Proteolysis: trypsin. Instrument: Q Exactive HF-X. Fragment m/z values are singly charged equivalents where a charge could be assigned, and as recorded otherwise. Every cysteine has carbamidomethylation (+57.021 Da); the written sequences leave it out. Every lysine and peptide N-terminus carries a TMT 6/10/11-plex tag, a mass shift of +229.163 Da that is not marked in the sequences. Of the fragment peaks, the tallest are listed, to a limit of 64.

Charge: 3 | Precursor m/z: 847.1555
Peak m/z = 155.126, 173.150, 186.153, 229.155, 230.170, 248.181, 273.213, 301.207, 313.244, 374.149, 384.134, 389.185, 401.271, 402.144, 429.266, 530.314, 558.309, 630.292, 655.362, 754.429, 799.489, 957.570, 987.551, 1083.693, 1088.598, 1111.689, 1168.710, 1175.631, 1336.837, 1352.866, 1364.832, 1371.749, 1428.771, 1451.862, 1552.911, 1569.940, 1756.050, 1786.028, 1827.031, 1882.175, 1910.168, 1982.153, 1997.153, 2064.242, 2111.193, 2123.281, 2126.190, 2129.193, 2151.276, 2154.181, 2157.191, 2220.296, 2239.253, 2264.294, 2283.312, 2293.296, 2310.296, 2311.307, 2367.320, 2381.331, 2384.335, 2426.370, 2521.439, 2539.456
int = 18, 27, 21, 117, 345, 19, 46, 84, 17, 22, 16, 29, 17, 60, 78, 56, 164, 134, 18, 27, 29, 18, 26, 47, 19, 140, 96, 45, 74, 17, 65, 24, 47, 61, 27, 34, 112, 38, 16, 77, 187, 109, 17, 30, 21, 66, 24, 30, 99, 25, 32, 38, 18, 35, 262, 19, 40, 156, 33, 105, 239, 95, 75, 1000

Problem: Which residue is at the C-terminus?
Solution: That is leucine or isoleucine (L/I).

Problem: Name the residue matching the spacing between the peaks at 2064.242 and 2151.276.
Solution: The gap amounts to 87.034; the matching residue is serine (S) at residue mass 87.032.

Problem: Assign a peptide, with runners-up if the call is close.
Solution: AQEPVKGPVSTKPGSCPI, 0.99

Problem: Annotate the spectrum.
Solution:
2539.456	precursor
230.170	intact tag
2283.312	a(16)
1910.168	b(12)
558.309	b(3)
2311.307	b(16)
1111.689	b(6)
630.292	y(6)
229.155	y(2)
1982.153	y(15)
2151.276	b(15)
1168.710	b(7)
301.207	b(1)
429.266	b(2)
1882.175	a(12)
1336.837	a(9)
2123.281	a(15)
1364.832	b(9)
1451.862	b(10)
402.144	internal PGSC
530.314	a(3)
1428.771	y(12)
1083.693	a(6)
273.213	a(1)
1175.631	y(9)
1786.028	y(13)
2064.242	b(14)
389.185	y(3)
754.429	b(5)
1552.911	b(11)
987.551	y(7)
1371.749	y(11)
2111.193	y(16)
2293.296	b(16)-H2O
1088.598	y(8)
2239.253	y(17)
655.362	b(4)
401.271	a(2)

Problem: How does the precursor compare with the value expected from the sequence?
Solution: Theory gives m/z 847.1556; the error is then -0.1 ppm.